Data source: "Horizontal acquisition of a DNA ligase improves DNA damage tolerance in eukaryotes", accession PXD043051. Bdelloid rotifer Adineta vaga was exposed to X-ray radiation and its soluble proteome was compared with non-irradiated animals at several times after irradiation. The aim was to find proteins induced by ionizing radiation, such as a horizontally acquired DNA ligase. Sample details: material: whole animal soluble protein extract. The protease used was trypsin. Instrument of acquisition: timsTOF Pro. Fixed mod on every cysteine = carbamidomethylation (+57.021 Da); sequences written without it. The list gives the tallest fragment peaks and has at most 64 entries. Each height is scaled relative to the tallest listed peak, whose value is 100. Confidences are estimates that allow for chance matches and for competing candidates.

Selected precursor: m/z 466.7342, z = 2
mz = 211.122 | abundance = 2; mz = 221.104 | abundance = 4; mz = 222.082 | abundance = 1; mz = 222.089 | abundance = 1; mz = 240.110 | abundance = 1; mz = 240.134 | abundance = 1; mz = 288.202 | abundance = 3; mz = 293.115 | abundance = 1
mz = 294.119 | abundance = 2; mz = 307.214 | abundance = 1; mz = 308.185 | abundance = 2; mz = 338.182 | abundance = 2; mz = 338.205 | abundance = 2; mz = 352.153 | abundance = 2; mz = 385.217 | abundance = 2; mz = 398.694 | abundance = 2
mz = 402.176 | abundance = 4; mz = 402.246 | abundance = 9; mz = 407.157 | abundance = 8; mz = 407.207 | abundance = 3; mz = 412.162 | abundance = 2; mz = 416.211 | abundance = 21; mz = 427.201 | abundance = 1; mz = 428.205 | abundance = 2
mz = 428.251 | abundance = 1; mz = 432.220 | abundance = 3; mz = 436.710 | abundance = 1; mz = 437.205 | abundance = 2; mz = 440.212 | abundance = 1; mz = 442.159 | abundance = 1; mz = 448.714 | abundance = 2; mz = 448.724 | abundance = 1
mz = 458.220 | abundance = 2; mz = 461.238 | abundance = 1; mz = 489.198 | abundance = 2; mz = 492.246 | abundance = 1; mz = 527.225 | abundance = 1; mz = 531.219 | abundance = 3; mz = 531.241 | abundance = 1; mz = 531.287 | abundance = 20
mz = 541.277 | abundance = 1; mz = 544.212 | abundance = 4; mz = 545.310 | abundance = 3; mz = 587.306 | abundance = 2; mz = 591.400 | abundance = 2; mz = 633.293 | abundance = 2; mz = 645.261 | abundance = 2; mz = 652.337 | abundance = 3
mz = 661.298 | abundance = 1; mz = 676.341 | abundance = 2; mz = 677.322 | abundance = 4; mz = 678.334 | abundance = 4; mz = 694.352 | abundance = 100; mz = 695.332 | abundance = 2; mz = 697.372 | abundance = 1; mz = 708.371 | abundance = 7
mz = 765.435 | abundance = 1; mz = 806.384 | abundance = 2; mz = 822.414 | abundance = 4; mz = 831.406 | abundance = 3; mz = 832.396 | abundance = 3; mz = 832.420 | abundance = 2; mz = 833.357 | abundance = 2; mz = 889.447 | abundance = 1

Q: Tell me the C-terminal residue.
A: R, that is, arginine.

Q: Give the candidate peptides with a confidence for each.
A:
* THYENIR, 99%

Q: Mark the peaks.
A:
  221.10 b2-H2O
  288.20 y2
  385.22 y3-NH3
  402.18 b3
  402.25 y3
  407.16 int(YEN)
  407.21 y6-H2O(2+)
  416.21 y6(2+)
  458.22 precursor-NH3(2+)
  531.22 b4
  531.29 y4
  544.21 int(HYEN)
  645.26 b5
  676.34 y5-H2O
  677.32 y5-NH3
  694.35 y5
  831.41 y6

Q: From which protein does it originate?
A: NADAR domain-containing protein (EDS130_LOCUS37623, A0A815MQC8, Adineta ricciae), residues 50 to 56; the same sequence is also encoded elsewhere (other genes: 11).